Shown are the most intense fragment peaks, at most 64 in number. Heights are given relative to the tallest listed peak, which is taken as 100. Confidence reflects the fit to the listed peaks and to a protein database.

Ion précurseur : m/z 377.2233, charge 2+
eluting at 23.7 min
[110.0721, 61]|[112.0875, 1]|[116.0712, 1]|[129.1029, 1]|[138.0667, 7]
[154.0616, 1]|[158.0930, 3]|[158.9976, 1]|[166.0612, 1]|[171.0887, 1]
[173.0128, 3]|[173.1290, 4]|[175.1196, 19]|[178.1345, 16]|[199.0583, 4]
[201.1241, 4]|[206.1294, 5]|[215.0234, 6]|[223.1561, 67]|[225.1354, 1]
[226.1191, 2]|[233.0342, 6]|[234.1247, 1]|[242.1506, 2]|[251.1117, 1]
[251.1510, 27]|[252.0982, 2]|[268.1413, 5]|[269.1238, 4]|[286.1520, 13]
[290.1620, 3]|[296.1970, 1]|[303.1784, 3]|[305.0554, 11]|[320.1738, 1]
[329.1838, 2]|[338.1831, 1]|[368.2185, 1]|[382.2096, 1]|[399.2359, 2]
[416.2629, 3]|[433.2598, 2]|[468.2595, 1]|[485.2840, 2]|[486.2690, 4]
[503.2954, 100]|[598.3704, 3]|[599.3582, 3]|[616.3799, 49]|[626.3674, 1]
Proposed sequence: HISIQR (tentative); alternatively HLSIQR (tentative); alternatively HISLQR (doubtful)
Mass alone cannot separate the I and L versions.
Observed mass: 752.432 Da
Assigned peaks (first sequence): y4 = 503.2954, a2 = 223.1561, immonium H = 110.0721, y5 = 616.3799, b2 = 251.1510, y1 = 175.1196, y2-NH3 = 286.1520, int. IS-CO = 173.1290, int. IS = 201.1241, y4-NH3 = 486.2690, y3 = 416.2629, y5-H2O = 598.3704, y1-NH3 = 158.0930, y2 = 303.1784, y5-NH3 = 599.3582, int. IQ = 242.1506, int. SIQ = 329.1838, y4-H2O = 485.2840, b4-H2O = 433.2598, y3-NH3 = 399.2359, b3-H2O = 320.1738, immonium R-NH3 = 112.0875, precursor-H2O^2 = 368.2185, b3 = 338.1831

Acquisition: The biological material was derived from Homo sapiens. The protein sample was treated with trypsin for digestion. Fragment ions were generated by HCD.